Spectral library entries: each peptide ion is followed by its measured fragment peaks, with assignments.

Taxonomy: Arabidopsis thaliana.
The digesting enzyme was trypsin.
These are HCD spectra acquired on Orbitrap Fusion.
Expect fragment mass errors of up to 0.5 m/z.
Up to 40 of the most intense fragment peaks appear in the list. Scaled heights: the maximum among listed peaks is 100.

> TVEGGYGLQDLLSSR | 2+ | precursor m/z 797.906
• 988.55  100 [y_9]
• 1395.62  69
• 201.09  64 [b_2]
• 989.46  62 [y_9 iso1]
• 1394.64  59 [y_13]
• 818.39  59 [y_7]
• 1266.65  58
• 1265.60  54 [y_12]
• 349.24  44 [y_3]
• 690.37  41 [y_6]
• 575.28  36 [y_5]
• 819.38  34 [y_7 iso1]
• 931.64  28 [y_8]
• 462.27  26 [y_4]
• 1151.62  26 [y_10]
• 1152.63  25
• 691.41  24 [y_6 iso1]
• 446.25  24
• 990.56  24
• 1208.67  22 [y_11]
• 1396.71  21
• 1209.57  21 [y_11 iso1]
• 1267.83  20
• 576.24  19
• 244.12  18 [y_2-H2O]
• 932.54  16 [y_8 iso1]
• 262.11  14 [y_2]
• 426.30  13 [b_5-H2O]
• 577.33  12
• 579.24  11 [a_6]
• 820.35  11
• 361.16  11
• 505.07  10
• 801.41  10 [y_7-NH3]
• 350.13  10 [y_3 iso1]
• 444.33  10 [b_5 or y_4-H2O]
• 229.06  10
• 330.23  10 [b_3]
• 709.04  10
• 802.31  10
Confidence: 0.99

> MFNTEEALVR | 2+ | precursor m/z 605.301
• 931.48  100 [y_8]
• 251.09  86 [a_2]
• 669.45  63
• 817.44  48 [y_7]
• 932.49  43 [y_8 iso1]
• 587.35  33 [y_5]
• 716.40  29 [y_6]
• 283.20  29
• 596.27  26 [prec-H2O++]
• 476.72  25
• 1078.51  25 [y_9]
• 914.46  25 [y_8-NH3]
• 670.38  24
• 596.84  23
• 818.39  21 [y_7 iso1]
• 279.10  21 [b_2]
• 206.06  21
• 476.21  21 [b_4-H2O]
• 458.23  19 [y_4]
• 951.56  15
• 717.39  14 [y_6 iso1]
• 1079.54  12 [y_9 iso1]
• 588.23  12 [y_5 iso1]
• 854.53  12
• 252.06  11
• 262.15  11
• 952.50  10
• 913.42  10 [y_8-H2O]
• 933.49  9
• 915.39  9 [y_8-NH3 iso1]
• 1061.45  8 [y_9-NH3]
• 393.13  8 [b_3]
• 457.06  7
• 216.02  7
• 387.25  7 [y_3]
• 531.38  6
• 274.19  6 [y_2]
• 477.45  5
• 400.15  5 [y_7-H2O++]
• 835.36  5
Confidence: 0.99